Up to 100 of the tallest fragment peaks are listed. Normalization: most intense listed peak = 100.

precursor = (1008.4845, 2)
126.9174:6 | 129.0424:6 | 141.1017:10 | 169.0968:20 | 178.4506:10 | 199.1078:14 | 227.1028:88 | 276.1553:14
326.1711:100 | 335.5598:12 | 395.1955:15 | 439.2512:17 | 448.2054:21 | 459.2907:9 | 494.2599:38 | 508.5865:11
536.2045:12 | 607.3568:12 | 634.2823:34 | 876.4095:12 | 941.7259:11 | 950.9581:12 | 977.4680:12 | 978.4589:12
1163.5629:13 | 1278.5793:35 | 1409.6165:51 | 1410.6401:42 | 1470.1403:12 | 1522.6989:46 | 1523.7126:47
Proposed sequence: PAPEVIMDSVTELWGDEK, very strong
Modified residues: none
Molecular formula: C89H138N20O31S
Monoisotopic mass: 2014.9558 Da
Error: -0.7 ppm
Explained intensity: 79%
Bond coverage: 11 of 17
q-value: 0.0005
Species: Trichoplusia ni
Precursor neutral mass: 2014.954 Da
Interpreted peaks: 276.1553 = y2; 448.2054 = y4; 634.2823 = y5; 876.4095 = y7; 977.4680 = y8; 1163.5629 = y10; 1278.5793 = y11; 1409.6165 = y12; 1522.6989 = y13; 169.0968 = b2; 395.1955 = b4; 494.2599 = b5; 607.3568 = b6; 950.9581 = y17-H2O++; 141.1017 = a2; 199.1078 = int. PE-CO; 227.1028 = int. PE; 326.1711 = int. PEV; 1523.7126 = y13 isotope

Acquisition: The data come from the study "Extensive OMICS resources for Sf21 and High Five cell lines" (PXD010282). Organisms in this study: Spodoptera frugiperda and Trichoplusia ni. Conditions of this sample: strain: High Five; material: cells; extract: tryptic peptides, high pH reversed-phase prefractionated; method: MaxQuant Andromeda peak list, HCD FTMS. Peptides were generated by digestion with trypsin. Charge deconvolution was applied to those fragments whose charge was readable.